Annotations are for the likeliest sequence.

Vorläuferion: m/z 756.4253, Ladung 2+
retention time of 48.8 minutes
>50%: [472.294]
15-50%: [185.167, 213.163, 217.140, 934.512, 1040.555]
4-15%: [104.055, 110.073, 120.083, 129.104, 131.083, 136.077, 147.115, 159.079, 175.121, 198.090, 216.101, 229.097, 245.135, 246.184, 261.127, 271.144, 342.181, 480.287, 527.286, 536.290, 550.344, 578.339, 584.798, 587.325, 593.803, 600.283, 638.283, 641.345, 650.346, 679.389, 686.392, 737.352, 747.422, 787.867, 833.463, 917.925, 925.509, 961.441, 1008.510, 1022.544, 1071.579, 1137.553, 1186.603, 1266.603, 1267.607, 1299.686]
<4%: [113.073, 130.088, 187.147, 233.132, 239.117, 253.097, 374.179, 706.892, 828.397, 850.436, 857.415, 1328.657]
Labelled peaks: y(1) +R at 175.121, y(4) +PSL at 472.294, y(5) +D at 587.325, y(6) +V at 686.392, y(7) +F at 833.463, y(8) +T at 934.512, y(9) +H at 1071.579, y(9)²⁺ at 536.290, y(10) +D at 1186.603, y(10)²⁺ at 593.803, y(11) +L at 1299.686, y(11)²⁺ at 650.346, y(12)²⁺ +I at 706.892, b(2) +VI at 213.163, b(5) +LDH at 578.339, b(6) +T at 679.389, b(9) +FVD at 1040.555, y(9)-H2O²⁺ at 527.286, y(10)-H2O²⁺ at 584.798, y(11)-H2O²⁺ at 641.345, b(9)-H2O at 1022.544, a(2) at 185.167, a(5) at 550.344, p-H2O²⁺ at 747.422, int HT at 239.117, int DH at 253.097, imm H at 110.073, imm F at 120.083
Rank 1: VILDHTFVDPSLR (near certain)
Modifications: none; Formula: C69H110N18O20; Intensity explained: 60%; Bond coverage: 10 of 12; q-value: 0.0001; Order taken from the database: P10-L12
Further peaks fit a co-eluting peptide: MIEEGTIVTAMC[+57.0215]R (2+), giving b(2) at 245.135, b(3) at 374.179, y(5) at 638.283, y(6) at 737.352, y(7) at 850.436, y(9) at 1008.510, y(10) at 1137.553, y(11) at 1266.603

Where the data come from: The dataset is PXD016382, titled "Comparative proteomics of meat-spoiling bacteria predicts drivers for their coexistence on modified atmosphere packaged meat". Experimental condition: material: bacterial cells; medium: meat simulation medium; time: exponential growth phase. Proteins were subjected to digestion with trypsin. The instrument in this experiment was Q Exactive HF-X; ions were fragmented by HCD.